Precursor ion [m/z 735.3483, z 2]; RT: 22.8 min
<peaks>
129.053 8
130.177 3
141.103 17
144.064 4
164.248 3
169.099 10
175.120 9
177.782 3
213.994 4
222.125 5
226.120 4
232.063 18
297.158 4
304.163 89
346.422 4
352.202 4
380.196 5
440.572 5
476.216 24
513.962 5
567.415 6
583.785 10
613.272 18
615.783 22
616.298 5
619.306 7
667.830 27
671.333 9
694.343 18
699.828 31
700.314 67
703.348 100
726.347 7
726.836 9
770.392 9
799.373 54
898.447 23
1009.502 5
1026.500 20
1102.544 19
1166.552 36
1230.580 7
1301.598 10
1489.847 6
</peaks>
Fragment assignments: 141.103: a2 | 169.099: b2 | 175.120: y1 | 222.125: b3-H2O | 226.120: int. PAG | 297.158: b4 | 304.163: y2 | 380.196: b5-CH4SO | 476.216: y4 | 583.785: y11-CH4SO++ | 613.272: y5 | 615.783: y11++ | 667.830: y13-CH4SO++ | 699.828: y13++ | 700.314: y6 | 703.348: parent-CH4SO++ | 726.347: parent-H2O++ | 726.836: parent-NH3++ | 770.392: b8 | 799.373: y7 | 898.447: y8 | 1026.500: y9 | 1301.598: y12
Top hit: APAGM(ox)QVVSHGDER
How sure: confident, 99%
Formula: C59H96N20O22S; Theoretical neutral mass: 1468.6729 Da; Mass error: +6.2 ppm; Share of listed intensity explained: 76%; Bond coverage: 12 of 13; Taxon: Homo sapiens; Measured neutral mass: 1468.682 Da; Order not fixed by the main ion series: G11-D12

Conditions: Taxonomy: Homo sapiens. Proteolysis: trypsin. Precursors were fragmented using HCD.